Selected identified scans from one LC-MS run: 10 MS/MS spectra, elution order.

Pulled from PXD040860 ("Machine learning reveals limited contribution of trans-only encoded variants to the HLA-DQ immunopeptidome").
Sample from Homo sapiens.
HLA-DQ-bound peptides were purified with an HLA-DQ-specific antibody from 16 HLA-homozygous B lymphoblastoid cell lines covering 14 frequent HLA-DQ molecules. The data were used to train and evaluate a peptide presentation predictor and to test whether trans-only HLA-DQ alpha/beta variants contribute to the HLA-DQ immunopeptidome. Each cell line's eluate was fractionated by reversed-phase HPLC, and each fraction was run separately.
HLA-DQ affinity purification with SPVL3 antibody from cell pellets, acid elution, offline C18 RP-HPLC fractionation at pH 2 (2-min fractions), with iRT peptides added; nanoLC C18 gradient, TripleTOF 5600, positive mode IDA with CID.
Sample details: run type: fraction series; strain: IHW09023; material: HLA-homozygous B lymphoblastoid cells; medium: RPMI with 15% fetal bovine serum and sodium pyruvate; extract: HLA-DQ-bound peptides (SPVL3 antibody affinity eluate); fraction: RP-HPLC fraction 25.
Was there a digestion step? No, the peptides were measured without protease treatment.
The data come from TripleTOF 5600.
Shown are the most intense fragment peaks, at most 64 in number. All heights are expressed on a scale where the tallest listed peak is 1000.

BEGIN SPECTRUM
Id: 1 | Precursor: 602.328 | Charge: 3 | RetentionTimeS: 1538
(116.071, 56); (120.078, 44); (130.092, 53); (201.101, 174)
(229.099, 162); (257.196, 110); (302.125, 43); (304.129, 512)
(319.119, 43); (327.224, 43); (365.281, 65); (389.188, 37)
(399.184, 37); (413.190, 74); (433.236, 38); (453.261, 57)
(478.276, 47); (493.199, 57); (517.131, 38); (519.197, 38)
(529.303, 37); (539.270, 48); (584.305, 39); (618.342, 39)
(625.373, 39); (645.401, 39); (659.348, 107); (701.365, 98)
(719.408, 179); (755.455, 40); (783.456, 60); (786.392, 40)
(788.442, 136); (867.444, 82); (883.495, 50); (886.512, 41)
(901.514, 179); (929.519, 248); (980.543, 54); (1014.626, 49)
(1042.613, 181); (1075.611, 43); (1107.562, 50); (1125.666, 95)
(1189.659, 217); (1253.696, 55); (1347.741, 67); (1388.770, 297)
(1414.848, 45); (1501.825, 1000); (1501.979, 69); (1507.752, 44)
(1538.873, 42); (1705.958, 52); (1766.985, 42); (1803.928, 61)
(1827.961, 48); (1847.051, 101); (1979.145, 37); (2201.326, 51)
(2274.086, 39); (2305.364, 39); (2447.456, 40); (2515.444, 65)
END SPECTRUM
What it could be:
  KMRMATPLLM[Oxidation]QALPMG (90%)
Chemical formula: C77H137N21O20S4 | Bonds covered: 8 of 15 | Protein's organism: Homo sapiens | Stretches of unproven order: K1-A5, P7-L8, P14-G16
Annotated peaks: 1501.83 is b13, 304.13 is y3, 1388.77 is b12, 929.52 is b8, 1189.66 is b10, 1042.61 is b9, 719.41 is b6, 659.35 is b11(2+), 701.37 is b6-H2O, 1253.70 is b11-CH4SO, 1014.63 is a9, 618.34 is b5, 389.19 is internal LM[Oxidation]Q, 529.30 is b4-H2O

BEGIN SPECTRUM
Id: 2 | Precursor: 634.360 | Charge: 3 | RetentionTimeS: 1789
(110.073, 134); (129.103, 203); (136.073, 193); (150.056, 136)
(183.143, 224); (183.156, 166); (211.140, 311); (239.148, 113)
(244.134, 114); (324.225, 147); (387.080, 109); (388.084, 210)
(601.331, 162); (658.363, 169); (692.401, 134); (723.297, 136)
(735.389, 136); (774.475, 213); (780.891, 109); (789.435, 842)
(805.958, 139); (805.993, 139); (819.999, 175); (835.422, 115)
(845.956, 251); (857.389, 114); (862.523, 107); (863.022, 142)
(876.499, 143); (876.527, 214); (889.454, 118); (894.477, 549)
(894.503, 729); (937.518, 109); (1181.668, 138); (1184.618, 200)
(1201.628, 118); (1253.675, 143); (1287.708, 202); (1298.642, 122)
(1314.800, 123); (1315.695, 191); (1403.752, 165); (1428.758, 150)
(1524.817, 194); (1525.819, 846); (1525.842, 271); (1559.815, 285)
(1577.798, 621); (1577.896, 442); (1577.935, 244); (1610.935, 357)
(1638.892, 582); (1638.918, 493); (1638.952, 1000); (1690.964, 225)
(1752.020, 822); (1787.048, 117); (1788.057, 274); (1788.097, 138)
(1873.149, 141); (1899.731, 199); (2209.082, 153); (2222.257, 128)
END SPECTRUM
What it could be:
  LPLPGYRVREITENLM (90%)
Chemical formula: C85H141N23O24S | Bonds covered: 7 of 15 | Protein's organism: Homo sapiens | Stretches of unproven order: P4-E10, I11-E13
Annotated peaks: 789.44 is y13(2+), 1752.02 is b15, 1577.80 is y13, 1638.89 is b14, 894.48 is y15(2+), 211.14 is b2, 1559.82 is y13-H2O, 1525.84 is b13 13C, 845.96 is y14(2+), 183.14 is a2, 1524.82 is b13, 136.07 is immonium Y, 324.23 is b3, 876.50 is b15(2+), 1181.67 is b10, 150.06 is y1, 780.89 is y13-NH3(2+)

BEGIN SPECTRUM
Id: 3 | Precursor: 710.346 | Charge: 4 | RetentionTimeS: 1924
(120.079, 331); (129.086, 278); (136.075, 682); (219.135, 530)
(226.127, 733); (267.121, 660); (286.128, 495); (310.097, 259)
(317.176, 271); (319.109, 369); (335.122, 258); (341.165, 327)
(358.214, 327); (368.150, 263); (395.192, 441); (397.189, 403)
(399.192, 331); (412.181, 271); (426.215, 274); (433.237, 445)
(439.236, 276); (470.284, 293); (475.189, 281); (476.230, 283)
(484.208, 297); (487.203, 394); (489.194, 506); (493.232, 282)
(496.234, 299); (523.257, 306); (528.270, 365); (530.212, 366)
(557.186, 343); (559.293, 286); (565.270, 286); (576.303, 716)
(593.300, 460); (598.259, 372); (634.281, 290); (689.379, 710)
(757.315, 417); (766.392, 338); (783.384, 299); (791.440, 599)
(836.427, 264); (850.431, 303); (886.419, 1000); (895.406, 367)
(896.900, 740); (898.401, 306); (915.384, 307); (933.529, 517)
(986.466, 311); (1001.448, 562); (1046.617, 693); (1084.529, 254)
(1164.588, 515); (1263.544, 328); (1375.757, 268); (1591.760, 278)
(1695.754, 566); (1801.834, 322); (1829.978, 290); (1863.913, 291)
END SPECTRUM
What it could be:
  KFHYLPFLPSTEDVYDCRVEHWG (90%)
Chemical formula: C133H184N32O36S | Bonds covered: 10 of 22 | Protein's organism: Homo sapiens | Stretches of unproven order: K1-Y4, P6-F7, S10-D13, V14-Y15, R18-E20, H21-G23
Annotated peaks: 886.42 is y7, 896.90 is y15(2+), 576.30 is b4, 689.38 is b5, 1046.62 is b8, 136.08 is immonium Y, 1695.75 is y14, 1001.45 is y8, 933.53 is b7, 598.26 is y15(3+), 530.21 is internal PSTED, 766.39 is y6-NH3, 120.08 is immonium F, 399.19 is y3, 1263.54 is y10, 358.21 is internal LPF, 783.38 is y6, 559.29 is b4-NH3

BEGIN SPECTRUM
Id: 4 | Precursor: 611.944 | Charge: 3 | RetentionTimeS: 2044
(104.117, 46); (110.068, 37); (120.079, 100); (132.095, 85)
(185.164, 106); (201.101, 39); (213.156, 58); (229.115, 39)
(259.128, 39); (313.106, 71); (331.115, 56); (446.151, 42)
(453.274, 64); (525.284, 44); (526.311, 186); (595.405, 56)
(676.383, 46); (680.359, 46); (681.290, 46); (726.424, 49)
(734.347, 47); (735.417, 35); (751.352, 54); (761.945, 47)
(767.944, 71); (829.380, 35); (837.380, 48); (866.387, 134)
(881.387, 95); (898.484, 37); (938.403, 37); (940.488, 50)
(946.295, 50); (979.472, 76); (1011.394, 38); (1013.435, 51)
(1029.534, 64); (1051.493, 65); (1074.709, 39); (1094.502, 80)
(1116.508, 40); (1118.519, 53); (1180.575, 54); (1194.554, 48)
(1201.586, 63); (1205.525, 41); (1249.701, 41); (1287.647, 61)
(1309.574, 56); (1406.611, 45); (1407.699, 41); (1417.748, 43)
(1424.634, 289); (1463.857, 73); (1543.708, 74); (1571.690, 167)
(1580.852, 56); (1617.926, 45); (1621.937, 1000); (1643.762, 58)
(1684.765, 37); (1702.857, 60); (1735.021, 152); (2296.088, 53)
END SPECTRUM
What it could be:
  DSQDLGQHGLEEDFML (99%)
Chemical formula: C77H116N20O30S | Bonds covered: 9 of 15 | Protein's organism: Homo sapiens | Stretches of unproven order: D1-Q3, L5-H8, M15-L16
Annotated peaks: 1424.63 is b13, 1571.69 is b14, 120.08 is immonium F, 881.39 is b8, 313.11 is b3-H2O, 1051.49 is b10, 331.12 is b3, 1309.57 is b12, 1180.58 is b11, 1406.61 is b13-H2O, 446.15 is b4, 938.40 is b9, 1684.77 is b15-H2O

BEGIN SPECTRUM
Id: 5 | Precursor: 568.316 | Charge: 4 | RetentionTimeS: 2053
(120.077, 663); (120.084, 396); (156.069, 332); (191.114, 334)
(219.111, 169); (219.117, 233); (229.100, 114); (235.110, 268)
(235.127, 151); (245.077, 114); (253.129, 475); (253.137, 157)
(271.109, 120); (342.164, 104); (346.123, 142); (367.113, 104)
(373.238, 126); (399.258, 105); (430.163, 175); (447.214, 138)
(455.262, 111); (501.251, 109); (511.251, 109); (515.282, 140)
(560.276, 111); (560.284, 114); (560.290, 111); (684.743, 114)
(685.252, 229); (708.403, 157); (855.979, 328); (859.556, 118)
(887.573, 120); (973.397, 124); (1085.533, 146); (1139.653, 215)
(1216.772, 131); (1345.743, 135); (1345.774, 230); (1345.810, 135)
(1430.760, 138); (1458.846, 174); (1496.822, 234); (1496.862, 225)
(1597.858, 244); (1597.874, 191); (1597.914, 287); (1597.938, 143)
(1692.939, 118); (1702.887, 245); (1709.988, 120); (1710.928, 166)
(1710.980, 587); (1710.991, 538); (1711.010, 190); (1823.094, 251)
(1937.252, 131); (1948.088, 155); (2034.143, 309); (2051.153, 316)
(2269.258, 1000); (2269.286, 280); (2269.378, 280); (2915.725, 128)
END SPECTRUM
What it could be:
  FANNILTDELFKRTIQLPH (90%)
Chemical formula: C104H164N28O29 | Bonds covered: 7 of 18 | Protein's organism: Homo sapiens | Stretches of unproven order: F1-A2, N3-I5, D8-L10, F11-R13, T14-L17, P18-H19
Annotated peaks: 253.13 is y2, 120.08 is a1, 191.11 is a2, 855.98 is y14(2+), 2034.14 is y17-H2O, 1496.82 is y12, 1139.65 is y9, 1597.87 is y13, 430.16 is b4-NH3, 219.11 is b2, 1710.93 is y14, 708.40 is y6, 346.12 is internal TDE, 1692.94 is y14-H2O, 560.28 is b5, 455.26 is internal NNIL

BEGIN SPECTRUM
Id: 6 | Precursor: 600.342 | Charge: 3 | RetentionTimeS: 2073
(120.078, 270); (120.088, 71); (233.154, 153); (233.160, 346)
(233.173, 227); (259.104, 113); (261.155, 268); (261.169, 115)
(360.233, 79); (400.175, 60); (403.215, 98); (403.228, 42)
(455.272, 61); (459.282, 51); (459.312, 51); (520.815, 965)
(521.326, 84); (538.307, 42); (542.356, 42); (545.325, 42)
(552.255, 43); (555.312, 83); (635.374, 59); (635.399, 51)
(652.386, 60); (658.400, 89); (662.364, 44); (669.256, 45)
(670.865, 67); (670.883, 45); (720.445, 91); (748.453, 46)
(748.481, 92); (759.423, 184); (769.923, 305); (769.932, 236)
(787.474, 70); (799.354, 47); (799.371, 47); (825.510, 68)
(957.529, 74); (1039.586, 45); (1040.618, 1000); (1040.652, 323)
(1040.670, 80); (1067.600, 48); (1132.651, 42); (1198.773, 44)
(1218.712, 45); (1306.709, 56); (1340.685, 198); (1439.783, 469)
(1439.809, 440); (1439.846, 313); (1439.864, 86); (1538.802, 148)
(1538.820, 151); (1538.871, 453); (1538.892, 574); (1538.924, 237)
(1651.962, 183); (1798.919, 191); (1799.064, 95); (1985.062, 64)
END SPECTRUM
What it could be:
  FLVVQGDPRELRLWA (99%)
Chemical formula: C84H131N23O21 | Bonds covered: 8 of 14 | Protein's organism: Homo sapiens | Stretches of unproven order: Q5-D7, P8-R9, R12-A15
Annotated peaks: 1040.62 is y8, 520.82 is y8(2+), 1439.78 is y12, 233.16 is a2, 769.92 is y13(2+), 120.08 is immonium F, 261.16 is b2, 1340.69 is y11, 759.42 is b7, 1651.96 is y14, 1538.82 is y13, 658.40 is y5, 521.33 is y8(2+) 13C, 360.23 is b3, 787.47 is y6, 670.87 is y11(2+), 652.39 is internal PRELR, 459.28 is b4, 662.36 is y11-NH3(2+), 545.33 is y4

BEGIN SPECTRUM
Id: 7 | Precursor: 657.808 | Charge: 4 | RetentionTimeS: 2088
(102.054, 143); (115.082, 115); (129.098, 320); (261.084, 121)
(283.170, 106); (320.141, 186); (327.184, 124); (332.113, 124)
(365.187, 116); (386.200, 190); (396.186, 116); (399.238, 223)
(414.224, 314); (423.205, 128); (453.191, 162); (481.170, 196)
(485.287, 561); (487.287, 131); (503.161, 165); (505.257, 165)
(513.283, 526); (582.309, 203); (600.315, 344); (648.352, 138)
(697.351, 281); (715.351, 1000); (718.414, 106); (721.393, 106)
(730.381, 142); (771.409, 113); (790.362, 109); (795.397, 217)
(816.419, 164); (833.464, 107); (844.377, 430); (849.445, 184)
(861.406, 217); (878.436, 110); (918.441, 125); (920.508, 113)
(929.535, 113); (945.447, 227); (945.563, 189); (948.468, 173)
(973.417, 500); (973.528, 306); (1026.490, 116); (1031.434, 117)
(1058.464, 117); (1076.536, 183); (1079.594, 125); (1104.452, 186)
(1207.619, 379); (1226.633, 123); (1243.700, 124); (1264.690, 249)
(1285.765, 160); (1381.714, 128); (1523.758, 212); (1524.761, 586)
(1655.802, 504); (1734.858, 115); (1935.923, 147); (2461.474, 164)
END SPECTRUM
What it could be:
  [Acetyl]-ARGSVSDEEMMELREAFAKVDTD (99%)
Chemical formula: C108H174N30O42S2 | Bonds covered: 13 of 22 | Protein's organism: Homo sapiens | Stretches of unproven order: A1-G3, L13-A16, K19-D23
Annotated peaks: 715.35 is b7, 1524.76 is y13, 485.29 is a5, 513.28 is b5, 1655.80 is y14, 973.42 is b9, 844.38 is b8, 600.32 is b6, 414.22 is b4, 697.35 is y12(2+), 1264.69 is y11, 945.45 is a9, 399.24 is internal ELR, 795.40 is y7, 582.31 is b6-H2O, 1104.45 is b10, 948.47 is y16-H2O(2+), 102.05 is immonium E, 648.35 is y6, 332.11 is y3-H2O, 327.18 is b3, 1058.46 is y18(2+), 1026.49 is b18(2+), 396.19 is b4-H2O

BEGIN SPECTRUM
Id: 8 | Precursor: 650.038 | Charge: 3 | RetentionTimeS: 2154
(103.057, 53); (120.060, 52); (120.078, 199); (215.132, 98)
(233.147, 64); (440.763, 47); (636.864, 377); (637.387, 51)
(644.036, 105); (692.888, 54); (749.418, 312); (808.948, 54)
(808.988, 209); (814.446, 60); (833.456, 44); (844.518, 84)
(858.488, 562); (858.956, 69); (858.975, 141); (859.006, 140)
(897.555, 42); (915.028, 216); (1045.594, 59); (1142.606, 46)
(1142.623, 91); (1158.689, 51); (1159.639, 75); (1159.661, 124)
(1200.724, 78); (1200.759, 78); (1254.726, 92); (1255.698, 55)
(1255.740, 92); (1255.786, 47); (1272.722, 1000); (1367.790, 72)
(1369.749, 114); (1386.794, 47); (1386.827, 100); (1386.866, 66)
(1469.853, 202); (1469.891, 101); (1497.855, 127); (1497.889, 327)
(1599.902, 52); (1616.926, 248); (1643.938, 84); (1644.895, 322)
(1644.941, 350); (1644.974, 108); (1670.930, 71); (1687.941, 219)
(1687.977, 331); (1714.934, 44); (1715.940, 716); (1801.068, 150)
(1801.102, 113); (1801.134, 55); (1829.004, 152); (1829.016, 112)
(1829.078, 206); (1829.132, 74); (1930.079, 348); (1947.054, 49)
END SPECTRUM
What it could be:
  LPVLRQFRFDPQFALT (90%)
Chemical formula: C93H142N24O22 | Bonds covered: 6 of 15 | Protein's organism: Homo sapiens | Stretches of unproven order: L1-D10
Annotated peaks: 1272.72 is b10, 1715.94 is b14, 858.49 is b14(2+), 636.86 is b10(2+), 1644.90 is b13, 749.42 is b12(2+), 1616.93 is a13, 1687.94 is a14, 915.03 is b15(2+), 1469.85 is a12, 120.08 is immonium F, 858.98 is b14(2+) 13C, 1497.86 is b12, 1369.75 is b11, 1829.02 is b15, 644.04 is prec-H2O(3+), 1255.74 is b10-H2O 13C, 1254.73 is b10-H2O, 233.15 is y2, 814.45 is b13-NH3(2+), 1255.70 is b10-NH3

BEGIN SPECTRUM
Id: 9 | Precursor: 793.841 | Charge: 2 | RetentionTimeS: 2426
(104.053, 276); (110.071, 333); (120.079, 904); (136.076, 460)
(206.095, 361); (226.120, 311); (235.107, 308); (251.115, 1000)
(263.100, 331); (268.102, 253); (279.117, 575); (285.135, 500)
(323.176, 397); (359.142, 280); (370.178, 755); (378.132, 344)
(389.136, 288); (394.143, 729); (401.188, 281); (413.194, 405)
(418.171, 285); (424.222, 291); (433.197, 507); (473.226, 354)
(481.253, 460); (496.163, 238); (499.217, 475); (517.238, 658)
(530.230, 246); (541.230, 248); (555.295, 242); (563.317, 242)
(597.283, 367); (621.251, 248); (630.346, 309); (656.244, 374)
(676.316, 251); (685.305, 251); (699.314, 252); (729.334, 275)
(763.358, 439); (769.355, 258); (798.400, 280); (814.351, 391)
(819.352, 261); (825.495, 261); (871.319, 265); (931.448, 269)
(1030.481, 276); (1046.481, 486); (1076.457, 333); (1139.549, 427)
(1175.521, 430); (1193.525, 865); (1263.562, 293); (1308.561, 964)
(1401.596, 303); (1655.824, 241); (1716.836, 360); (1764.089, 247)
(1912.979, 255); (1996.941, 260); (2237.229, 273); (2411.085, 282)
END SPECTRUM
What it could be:
  MFDFDGDEIFHVD (99%)
Chemical formula: C72H95N15O24S | Bonds covered: 7 of 12 | Protein's organism: Homo sapiens | Stretches of unproven order: M1-F2, G6-E8, H11-D13
Annotated peaks: 251.12 is a2, 1308.56 is y11, 120.08 is immonium F, 1193.53 is y10, 370.18 is y3, 394.14 is b3, 517.24 is y4, 279.12 is b2, 1046.48 is y9, 499.22 is y4-H2O, 1175.52 is y10-H2O, 656.24 is b5, 597.28 is y10(2+), 378.13 is internal DFD, 110.07 is immonium H, 630.35 is y5, 104.05 is immonium M, 931.45 is y8, 541.23 is b4

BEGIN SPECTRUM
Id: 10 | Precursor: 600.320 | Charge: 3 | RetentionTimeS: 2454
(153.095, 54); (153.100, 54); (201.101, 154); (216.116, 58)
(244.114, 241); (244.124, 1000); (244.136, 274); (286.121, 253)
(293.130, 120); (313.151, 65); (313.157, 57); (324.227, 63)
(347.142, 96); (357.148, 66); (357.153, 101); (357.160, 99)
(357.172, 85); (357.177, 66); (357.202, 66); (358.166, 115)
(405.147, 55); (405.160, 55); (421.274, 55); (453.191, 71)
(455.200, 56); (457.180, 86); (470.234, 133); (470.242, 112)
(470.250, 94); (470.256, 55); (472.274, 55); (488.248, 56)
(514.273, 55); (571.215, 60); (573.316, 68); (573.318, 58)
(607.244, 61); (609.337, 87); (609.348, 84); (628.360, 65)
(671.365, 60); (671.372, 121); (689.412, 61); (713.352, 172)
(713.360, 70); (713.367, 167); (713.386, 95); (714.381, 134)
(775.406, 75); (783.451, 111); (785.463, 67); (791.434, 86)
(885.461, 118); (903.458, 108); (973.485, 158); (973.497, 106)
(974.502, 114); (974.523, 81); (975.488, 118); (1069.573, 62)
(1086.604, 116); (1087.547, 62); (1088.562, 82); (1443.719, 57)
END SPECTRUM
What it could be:
  MATPLLM[Oxidation]QALPMGALPQ (90%)
Chemical formula: C79H135N19O22S3 | Bonds covered: 5 of 16 | Protein's organism: Homo sapiens | Stretches of unproven order: M1-L5, L6-A9, P11-A14, P16-Q17
Annotated peaks: 244.12 is y2, 286.12 is b3-H2O, 713.37 is y7, 973.49 is b9, 714.38 is y7 13C, 1086.60 is b10, 974.50 is b9 13C, 470.24 is internal PMGAL, 357.16 is internal PMGA, 347.14 is internal M[Oxidation]QA, 609.35 is b6-H2O, 357.20 is y3, 324.23 is internal PLL, 1069.57 is b10-NH3, 514.27 is b5